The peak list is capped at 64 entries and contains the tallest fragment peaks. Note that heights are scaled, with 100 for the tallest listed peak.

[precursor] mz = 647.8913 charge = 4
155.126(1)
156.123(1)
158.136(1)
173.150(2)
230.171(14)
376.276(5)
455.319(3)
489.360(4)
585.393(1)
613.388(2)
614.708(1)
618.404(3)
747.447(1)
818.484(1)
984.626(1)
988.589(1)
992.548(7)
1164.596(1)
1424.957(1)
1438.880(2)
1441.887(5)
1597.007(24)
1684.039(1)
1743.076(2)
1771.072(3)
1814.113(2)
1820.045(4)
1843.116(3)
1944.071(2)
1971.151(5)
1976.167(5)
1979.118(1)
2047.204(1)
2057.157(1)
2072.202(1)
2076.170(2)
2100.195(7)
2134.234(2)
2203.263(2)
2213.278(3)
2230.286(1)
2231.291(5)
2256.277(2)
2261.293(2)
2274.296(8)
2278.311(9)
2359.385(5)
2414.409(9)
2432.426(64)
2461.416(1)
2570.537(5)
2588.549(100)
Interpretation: K[+229.1629]PSAPK[+229.1629]K[+229.1629]GDSSAEELK[+229.1629] [0.70] or [+229.1629]-KPSAPK[+229.1629]K[+229.1629]GDSSAEELK[+229.1629] [0.30]
Source protein: Large ribosomal subunit protein eL13 (RPL13, P26373); Residues: 130-145; Taxon: Homo sapiens
Assigned peaks for the first candidate: 376.28 y1, 489.36 y2, 618.40 y3, 747.45 y4, 818.48 y5, 992.55 y7, 1164.60 y9, 1976.17 y12, 988.59 y12(2+), 2047.20 y13, 2134.23 y14, 2231.29 y15, 455.32 b2, 613.39 b4, 1424.96 b7, 1597.01 b9, 1684.04 b10, 1771.07 b11, 614.71 b12(3+), 1971.15 b13, 2100.20 b14, 2213.28 b15, 585.39 a4, 1743.08 a11, 2072.20 a14, 2588.55 prec, 984.63 internal-PK[+229.1629]K[+229.1629]GD, 230.17 cleaved tag

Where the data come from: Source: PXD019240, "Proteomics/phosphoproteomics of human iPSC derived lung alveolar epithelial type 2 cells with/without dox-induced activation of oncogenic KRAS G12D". Sampled organism(s): Homo sapiens. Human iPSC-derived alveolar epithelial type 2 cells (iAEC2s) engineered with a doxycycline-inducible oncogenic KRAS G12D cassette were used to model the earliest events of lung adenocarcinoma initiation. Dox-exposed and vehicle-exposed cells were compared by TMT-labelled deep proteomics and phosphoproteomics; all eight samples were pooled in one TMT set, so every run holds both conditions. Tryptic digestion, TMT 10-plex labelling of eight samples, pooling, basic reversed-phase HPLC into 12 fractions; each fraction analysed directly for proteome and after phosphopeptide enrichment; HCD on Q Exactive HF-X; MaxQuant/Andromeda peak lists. Proteins were subjected to digestion with trypsin. Measured on Q Exactive HF-X. Peaks come from MaxQuant's processed lists, in which most multiply charged fragments are given as 1+.